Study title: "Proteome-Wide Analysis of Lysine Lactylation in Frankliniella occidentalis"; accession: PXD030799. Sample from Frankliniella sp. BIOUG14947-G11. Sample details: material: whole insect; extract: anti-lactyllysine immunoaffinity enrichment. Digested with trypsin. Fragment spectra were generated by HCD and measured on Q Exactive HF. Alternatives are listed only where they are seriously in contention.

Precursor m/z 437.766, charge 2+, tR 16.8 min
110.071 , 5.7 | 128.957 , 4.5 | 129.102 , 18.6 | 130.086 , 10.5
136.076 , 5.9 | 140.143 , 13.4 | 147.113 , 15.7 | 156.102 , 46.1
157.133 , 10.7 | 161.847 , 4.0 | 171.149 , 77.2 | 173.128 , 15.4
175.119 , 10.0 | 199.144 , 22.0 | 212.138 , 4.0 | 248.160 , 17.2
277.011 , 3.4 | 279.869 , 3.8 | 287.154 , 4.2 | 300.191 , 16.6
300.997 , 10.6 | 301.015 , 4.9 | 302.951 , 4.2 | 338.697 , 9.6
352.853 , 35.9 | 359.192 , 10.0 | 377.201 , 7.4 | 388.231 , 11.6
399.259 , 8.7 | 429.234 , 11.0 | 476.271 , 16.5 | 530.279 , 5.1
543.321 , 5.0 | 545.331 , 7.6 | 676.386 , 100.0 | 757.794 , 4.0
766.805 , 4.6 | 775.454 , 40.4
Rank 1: VVK[Lactyl]VETK (prob. 90%)
Modifications: lactylation on K3 | Elemental formula: C39H71N9O13 | Bond coverage: 6 of 6 | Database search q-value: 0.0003 | Observed mass: 873.517 Da | Order taken from the database: none
Labelled peaks: y1-H2O 129.102; y1-NH3 130.086; y1 147.113; a2 171.149; b2 199.144; y2 248.160; internal VK[Lactyl] 300.191; y5^2 338.697; y3-H2O 359.192; y3 377.201; y6^2 388.231; b3 399.259; internal K[Lactyl]VE 429.234; y4 476.271; internal K[Lactyl]VET 530.279; y5 676.386; y6 775.454